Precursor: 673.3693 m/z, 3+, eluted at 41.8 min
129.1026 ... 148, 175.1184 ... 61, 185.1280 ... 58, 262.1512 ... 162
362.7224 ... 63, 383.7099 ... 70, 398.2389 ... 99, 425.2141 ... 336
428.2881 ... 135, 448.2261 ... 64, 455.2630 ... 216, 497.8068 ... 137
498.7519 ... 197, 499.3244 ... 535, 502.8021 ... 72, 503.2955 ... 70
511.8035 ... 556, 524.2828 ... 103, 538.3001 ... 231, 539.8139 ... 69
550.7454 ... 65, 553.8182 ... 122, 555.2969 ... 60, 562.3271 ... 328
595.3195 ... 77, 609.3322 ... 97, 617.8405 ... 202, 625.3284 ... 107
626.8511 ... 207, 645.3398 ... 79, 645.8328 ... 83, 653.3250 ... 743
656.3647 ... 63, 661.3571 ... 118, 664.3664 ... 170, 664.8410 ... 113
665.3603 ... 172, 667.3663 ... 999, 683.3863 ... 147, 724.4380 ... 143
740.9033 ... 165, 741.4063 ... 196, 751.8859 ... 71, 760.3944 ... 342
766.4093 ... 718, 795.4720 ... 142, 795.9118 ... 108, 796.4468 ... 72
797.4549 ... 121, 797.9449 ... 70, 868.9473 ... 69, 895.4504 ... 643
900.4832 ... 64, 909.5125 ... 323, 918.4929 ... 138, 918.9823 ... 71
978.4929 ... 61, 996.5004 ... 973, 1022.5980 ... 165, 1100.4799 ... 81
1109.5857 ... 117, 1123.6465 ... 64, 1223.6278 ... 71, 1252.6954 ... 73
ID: KVSLAPQANLTELDIYSR
Confidence in the match: 99%
PTMs: none
Chemical formula: C89H148N24O29
Precursor error: +0.8 ppm
Share of listed intensity explained: 84%
Bond coverage: 13 of 17
Order taken from the database: K1-L4, P6-Q7
Identified fragments: 175.1184: y1+; 185.1280: internal LA; 262.1512: y2+; 362.7224: b7++; 383.7099: y6++; 398.2389: b8++; 425.2141: y3+; 428.2881: b4+; 448.2261: y7++; 455.2630: b9++; 498.7519: y8++; 499.3244: b5+; 502.8021: b10-H2O++; 503.2955: b10-NH3++; 511.8035: b10++; 524.2828: internal PQANL; 538.3001: y4+; 553.8182: b11-NH3++; 555.2969: y9++; 562.3271: b11++; 617.8405: b12-H2O++; 625.3284: internal PQANLT; 626.8511: b12++; 653.3250: y5+; 667.3663: precursor-H2O+++; 683.3863: b13++; 724.4380: b7+; 740.9033: b14++; 741.4063: b14++ iso1; 751.8859: y13-NH3++; 760.3944: y13++; 766.4093: y6+; 795.4720: b8+; 795.9118: y14++; 797.4549: b15++; 895.4504: y7+; 909.5125: b9+; 978.4929: y8-H2O+; 996.5004: y8+; 1022.5980: b10+; 1109.5857: y9+; 1123.6465: b11+; 1223.6278: y10+; 1252.6954: b12+

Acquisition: Conditions of this sample: run type: standard. Fragmentation used: HCD. The peptides are synthetic standards.